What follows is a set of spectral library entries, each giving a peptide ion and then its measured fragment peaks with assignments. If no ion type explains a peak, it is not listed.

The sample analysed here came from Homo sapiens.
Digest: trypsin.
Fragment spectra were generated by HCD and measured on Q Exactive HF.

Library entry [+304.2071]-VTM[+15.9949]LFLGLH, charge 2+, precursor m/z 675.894
110.072	47	imm. H
120.081	23	imm. F
156.077	100	y1
249.090	2	TM[+15.9949] internal
251.151	3	y2-18
269.161	8	y2
305.214	6	cleaved tag
326.183	15	y3
376.288	6	a1
404.283	16	b1
439.267	6	y4
487.321	3	b2-18
505.331	8	b2
586.336	2	y5
588.369	10	b3-64
643.894	3	precursor-64^2
652.367	16	b3
701.453	16	b4-64
737.454	3	a4
765.451	18	b4
848.523	15	b5-64
883.505	2	y8-64
884.522	3	a5
912.522	9	b5
961.603	6	b6-64
1018.628	15	b7-64
1025.602	3	b6
1082.626	5	b7
Match confidence: confident, 99%

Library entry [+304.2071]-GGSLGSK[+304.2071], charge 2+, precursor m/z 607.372
305.215	84	cleaved tag
362.236	36	b1
419.257	19	b2
451.321	100	y1
478.296	12	a3
506.291	55	b3
538.354	39	y2
591.380	18	a4
595.375	92	y3
598.369	16	precursor-18^2
619.375	65	b4
676.397	33	b5
708.458	27	y4
763.424	31	b6
795.484	25	y5
852.513	17	y6
Match confidence: confident, 99%

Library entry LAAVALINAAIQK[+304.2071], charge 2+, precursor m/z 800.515
143.118	15	AV-28 internal
157.134	12	a2
171.113	11	AV internal
185.129	44	b2
242.150	34	IQ internal
256.166	58	b3
257.125	9	NAA internal
284.198	10	VAL internal
298.213	10	ALI internal
305.215	27	cleaved tag
313.187	35	AIQ internal
327.239	19	a4
355.235	29	b4
370.210	12	INAA internal
398.277	23	a5
426.272	56	b5
451.321	100	y1
511.362	12	a6
539.356	35	b6
561.369	10	y2-18
562.353	22	y2-17
579.380	98	y2
692.464	57	y3
763.502	51	y4
834.537	23	y5
835.543	23	y5 M+1
948.581	46	y6
1061.668	18	y7
Match confidence: confident, 99%